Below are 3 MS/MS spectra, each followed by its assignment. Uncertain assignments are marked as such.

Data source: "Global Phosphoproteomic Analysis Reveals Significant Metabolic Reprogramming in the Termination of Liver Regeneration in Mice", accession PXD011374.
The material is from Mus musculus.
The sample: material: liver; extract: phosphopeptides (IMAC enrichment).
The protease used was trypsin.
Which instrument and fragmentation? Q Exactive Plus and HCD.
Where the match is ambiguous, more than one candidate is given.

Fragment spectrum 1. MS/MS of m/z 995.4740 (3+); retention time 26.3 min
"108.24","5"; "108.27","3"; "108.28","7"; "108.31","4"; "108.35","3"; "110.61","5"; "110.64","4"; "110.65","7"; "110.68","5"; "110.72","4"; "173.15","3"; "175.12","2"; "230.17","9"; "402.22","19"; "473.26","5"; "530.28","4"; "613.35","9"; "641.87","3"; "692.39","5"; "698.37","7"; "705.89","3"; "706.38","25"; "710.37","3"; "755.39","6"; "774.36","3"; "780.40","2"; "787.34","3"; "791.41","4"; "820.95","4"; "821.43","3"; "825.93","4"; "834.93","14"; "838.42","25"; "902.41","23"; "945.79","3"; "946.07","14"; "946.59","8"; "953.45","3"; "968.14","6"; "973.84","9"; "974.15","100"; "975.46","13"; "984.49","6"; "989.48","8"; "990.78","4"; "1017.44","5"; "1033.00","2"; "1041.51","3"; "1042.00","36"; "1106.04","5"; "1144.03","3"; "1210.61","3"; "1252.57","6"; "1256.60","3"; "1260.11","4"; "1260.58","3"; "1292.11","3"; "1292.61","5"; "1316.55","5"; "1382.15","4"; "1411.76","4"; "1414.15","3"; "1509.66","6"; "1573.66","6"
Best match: [TMT6plex]-GDAGPAGPK[TMT6plex]GEPGS[Phospho]PGENGAPGQMGPR with an M+1 precursor (0.70); alternatively [TMT6plex]-GDAGPAGPK[TMT6plex]GEPGS[Phospho]PGEN[Deamidated]GAPGQMGPR (0.10)
Either deamidation, or the instrument picked a heavier isotope.
Neutral mass: 2983.400 Da (M+1 peak)
Ions assigned, taking the likeliest candidate: 175.12 = y1 | 230.17 = tag ion | 402.22 = b2 | 473.26 = b3 | 530.28 = b4 | 698.37 = b6 | 755.39 = b7 | 984.49 = y10 | 989.48 = prec-NH3³⁺

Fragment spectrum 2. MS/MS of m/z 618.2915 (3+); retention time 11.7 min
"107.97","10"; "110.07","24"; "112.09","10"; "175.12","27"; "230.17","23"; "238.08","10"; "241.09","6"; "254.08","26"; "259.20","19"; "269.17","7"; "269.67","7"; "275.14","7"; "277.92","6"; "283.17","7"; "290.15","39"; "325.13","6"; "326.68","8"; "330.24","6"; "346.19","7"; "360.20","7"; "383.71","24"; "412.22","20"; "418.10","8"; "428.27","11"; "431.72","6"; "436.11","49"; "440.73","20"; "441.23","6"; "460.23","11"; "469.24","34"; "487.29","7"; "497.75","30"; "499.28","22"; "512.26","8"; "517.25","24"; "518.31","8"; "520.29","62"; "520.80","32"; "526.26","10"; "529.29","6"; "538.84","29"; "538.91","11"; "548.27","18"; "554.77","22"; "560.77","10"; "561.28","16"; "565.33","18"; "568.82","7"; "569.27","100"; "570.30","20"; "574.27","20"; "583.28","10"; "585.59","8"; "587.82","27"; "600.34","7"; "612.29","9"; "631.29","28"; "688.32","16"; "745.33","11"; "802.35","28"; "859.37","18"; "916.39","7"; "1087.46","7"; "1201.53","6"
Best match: [TMT6plex]-PTHSGGGGGGGGGGGGGGGGGGR (0.99)
Calculated monoisotopic mass: 1851.8523 Da | Cleavages seen: 17 of 22 | Neutral mass: 1851.853 Da
Ions assigned: 110.07 = imm. H | 112.09 = imm. R-NH3 | 175.12 = y1 | 230.17 = tag ion | 283.17 = b3²⁺ | 326.68 = b4²⁺ | 346.19 = y4 | 383.71 = b6²⁺ | 412.22 = b7²⁺ | 428.27 = b2 | 431.72 = b8-H2O²⁺ | 440.73 = b8²⁺ | 460.23 = y6 | 469.24 = b9²⁺ | 497.75 = b10²⁺ | 517.25 = y7 | 526.26 = b11²⁺ | 554.77 = b12²⁺ | 565.33 = b3 | 574.27 = y8 | 583.28 = b13²⁺ | 612.29 = prec-H2O³⁺ | 631.29 = y9 | 688.32 = y10 | 745.33 = y11 | 802.35 = y12 | 859.37 = y13 | 916.39 = y14 | 1087.46 = y17 | 1201.53 = y19

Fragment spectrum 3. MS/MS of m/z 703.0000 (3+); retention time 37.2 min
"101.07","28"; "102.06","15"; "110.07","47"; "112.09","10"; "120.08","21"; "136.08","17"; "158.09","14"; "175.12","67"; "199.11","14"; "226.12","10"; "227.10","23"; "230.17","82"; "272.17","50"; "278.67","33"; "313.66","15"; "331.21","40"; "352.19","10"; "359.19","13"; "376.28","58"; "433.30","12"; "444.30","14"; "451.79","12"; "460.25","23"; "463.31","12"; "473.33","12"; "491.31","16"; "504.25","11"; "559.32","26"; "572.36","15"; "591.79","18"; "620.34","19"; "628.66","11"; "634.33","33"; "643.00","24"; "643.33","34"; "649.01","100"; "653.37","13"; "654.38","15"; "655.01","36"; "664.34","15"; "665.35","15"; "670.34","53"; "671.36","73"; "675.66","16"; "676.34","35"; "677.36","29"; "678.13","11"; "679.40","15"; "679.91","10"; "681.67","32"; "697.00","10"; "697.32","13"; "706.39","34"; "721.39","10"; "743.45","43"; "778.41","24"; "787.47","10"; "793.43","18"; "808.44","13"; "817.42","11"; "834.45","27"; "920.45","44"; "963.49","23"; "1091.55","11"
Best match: [TMT6plex]-RTSM[Oxidation]GGT[Phospho]QQ[Deamidated]QFVEGVR (0.75); alternatively [TMT6plex]-RTSM[Oxidation]GGT[Phospho]QQQ[Deamidated]FVEGVR (0.05); alternatively [TMT6plex]-RTS[Phospho]M[Oxidation]GGTQQQFVEGVR with an M+1 precursor (0.05)
Neutral mass: 2105.978 Da
Ions assigned, taking the likeliest candidate: 101.07 = imm. Q | 102.06 = imm. E | 112.09 = imm. R-NH3 | 120.08 = imm. F | 158.09 = y1-NH3 | 175.12 = y1 | 230.17 = tag ion | 278.67 = b3-H2O²⁺ | 331.21 = y3 | 352.19 = b4-H2O²⁺ | 460.25 = y4 | 559.32 = y5 | 670.34 = prec-H3PO4³⁺ | 681.67 = prec-CH4SO³⁺ | 697.00 = prec-H2O³⁺ | 697.32 = prec-NH3³⁺ | 706.39 = y6 | 721.39 = b4 | 778.41 = b5 | 817.42 = b6-H2O | 834.45 = y7 | 963.49 = y8 | 1091.55 = y9